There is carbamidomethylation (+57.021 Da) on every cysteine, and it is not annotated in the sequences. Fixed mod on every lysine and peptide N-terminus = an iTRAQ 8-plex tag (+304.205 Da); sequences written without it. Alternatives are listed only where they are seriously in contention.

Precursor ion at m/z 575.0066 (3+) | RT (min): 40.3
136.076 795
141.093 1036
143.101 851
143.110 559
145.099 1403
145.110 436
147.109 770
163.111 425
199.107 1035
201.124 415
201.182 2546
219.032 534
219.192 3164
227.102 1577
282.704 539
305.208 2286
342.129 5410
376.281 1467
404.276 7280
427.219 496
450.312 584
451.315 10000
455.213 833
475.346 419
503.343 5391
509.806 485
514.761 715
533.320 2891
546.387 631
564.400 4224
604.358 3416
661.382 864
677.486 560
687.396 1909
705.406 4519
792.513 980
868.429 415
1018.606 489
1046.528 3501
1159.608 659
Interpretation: VEATPEDLIK
ID confidence: 99%
Modified residues: only the fixed ones
Formula: C63[13C]14H131N17[15N]2O24
Theoretical neutral mass: 1722.0025 Da
Share of listed intensity explained: 68%
Bond coverage: 8 of 9
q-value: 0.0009
Protein: DNA damage-binding protein 1 (C7M84_008997, A0A3R7QA81)
Location: 649-658
Species: Penaeus vannamei
Identified fragments: {"internal TP": 199.107, "internal PE": 227.102, "y2²⁺": 282.704, "internal PED": 342.129, "a1": 376.281, "b1": 404.276, "y1": 451.315, "internal PEDL": 455.213, "y6²⁺": 509.806, "b2": 533.320, "y2-H2O": 546.387, "y2": 564.400, "b3": 604.358, "y3": 677.486, "b4-H2O": 687.396, "b4": 705.406, "y4": 792.513, "y6": 1018.606, "b7": 1046.528, "b8": 1159.608}

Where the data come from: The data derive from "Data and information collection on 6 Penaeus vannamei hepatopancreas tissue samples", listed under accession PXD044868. The sample material stems from Penaeus vannamei. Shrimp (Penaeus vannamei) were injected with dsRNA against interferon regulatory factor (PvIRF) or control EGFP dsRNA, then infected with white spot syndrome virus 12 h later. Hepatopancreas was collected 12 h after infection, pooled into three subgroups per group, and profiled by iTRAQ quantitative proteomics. Recorded for this sample: material: hepatopancreas; treatment: white spot syndrome virus infection; time: 12 h post infection. The sample was digested using trypsin. Instrument: Q Exactive HF.